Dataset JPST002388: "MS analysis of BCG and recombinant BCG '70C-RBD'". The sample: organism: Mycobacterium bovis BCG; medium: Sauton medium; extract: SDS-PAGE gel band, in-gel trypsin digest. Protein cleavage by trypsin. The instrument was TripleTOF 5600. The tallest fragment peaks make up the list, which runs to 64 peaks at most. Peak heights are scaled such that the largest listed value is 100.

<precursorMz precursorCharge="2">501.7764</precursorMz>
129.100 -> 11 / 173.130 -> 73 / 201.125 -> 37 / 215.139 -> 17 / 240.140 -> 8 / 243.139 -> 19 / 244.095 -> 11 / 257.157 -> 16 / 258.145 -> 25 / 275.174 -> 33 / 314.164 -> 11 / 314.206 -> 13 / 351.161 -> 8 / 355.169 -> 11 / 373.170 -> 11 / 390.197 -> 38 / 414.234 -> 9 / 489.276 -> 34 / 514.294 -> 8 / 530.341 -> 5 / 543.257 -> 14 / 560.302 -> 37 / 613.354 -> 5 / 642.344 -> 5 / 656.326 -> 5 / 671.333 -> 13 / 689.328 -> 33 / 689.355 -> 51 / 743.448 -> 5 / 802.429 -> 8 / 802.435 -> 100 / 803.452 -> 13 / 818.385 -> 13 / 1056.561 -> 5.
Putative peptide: SLIEAVDQK (firm, 99%)
Bond coverage: 6 of 8; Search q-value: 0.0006; Residues whose order the peaks leave open: S1-L2, Q8-K9
Ion assignments:
ion	m/z
a2	173.130
b2	201.125
internal DQ	244.095
y2-NH3	258.145
y2	275.174
b3	314.206
y3-NH3	373.170
y3	390.197
y4	489.276
b5	514.294
y5	560.302
b6	613.354
y6-H2O	671.333
y6	689.355
y7	802.429